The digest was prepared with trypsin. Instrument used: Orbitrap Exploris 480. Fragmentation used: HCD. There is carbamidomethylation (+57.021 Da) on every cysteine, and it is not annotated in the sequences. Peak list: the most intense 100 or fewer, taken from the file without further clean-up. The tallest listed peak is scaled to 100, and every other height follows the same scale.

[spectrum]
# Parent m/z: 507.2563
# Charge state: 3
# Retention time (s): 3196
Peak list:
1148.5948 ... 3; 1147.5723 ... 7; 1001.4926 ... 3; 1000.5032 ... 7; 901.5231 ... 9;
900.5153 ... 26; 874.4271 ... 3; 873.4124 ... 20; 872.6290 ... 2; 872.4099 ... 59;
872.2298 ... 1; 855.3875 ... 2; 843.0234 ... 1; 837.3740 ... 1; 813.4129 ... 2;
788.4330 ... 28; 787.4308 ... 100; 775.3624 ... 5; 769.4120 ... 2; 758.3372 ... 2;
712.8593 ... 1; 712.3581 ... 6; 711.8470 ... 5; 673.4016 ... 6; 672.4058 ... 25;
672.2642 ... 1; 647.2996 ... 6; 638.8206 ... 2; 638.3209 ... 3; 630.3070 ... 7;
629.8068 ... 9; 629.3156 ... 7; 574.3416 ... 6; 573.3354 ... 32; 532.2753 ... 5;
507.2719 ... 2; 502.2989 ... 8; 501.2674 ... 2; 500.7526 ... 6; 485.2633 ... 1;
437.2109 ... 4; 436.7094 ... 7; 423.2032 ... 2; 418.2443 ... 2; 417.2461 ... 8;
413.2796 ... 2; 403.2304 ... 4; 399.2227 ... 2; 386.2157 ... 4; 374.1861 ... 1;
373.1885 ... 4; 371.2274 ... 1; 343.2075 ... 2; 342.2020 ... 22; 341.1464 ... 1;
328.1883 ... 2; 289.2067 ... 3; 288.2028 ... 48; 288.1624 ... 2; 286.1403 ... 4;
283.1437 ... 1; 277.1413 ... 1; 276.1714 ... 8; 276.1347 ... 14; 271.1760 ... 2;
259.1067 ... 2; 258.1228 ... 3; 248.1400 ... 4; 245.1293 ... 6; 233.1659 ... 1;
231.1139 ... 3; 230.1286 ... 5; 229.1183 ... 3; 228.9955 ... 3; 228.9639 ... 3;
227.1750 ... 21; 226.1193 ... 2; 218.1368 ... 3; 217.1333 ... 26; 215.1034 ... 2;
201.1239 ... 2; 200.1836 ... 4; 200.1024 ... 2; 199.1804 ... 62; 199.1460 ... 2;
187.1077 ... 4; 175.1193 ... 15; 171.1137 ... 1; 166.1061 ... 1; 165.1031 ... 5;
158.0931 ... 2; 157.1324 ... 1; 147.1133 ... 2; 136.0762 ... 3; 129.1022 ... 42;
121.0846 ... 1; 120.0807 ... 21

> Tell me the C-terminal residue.
R = arginine.

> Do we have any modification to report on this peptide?
No, there is none to report.

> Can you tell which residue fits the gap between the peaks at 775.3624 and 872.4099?
That is a gap of 97.0475, so it matches proline (P) (residue mass 97.0528).

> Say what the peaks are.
[(175.1193, "y1+"), (417.2461, "y3+"), (532.2753, "y4+"), (647.2996, "y5+"), (775.3624, "y6+"), (872.4099, "y7+"), (436.7094, "y7++"), (1000.5032, "y8+"), (500.7526, "y8++"), (1147.5723, "y9+"), (638.3209, "y10++"), (711.8470, "y11++"), (245.1293, "b2+"), (373.1885, "b3+"), (158.0931, "y1-NH3+"), (258.1228, "y4-NH3++"), (758.3372, "y6-NH3+"), (855.3875, "y7-NH3+"), (629.3156, "y10-H2O++"), (629.8068, "y10-NH3++"), (217.1333, "a2+"), (341.1464, "int. PQD"), (423.2032, "int. FQF"), (120.0807, "imm(F)"), (121.0846, "imm(F) isotope"), (218.1368, "a2+ isotope"), (437.2109, "y7++ isotope"), (630.3070, "y10-NH3++ isotope"), (638.8206, "y10++ isotope"), (873.4124, "y7+ isotope")]

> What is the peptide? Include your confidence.
PFQFKPQDDLER [98%]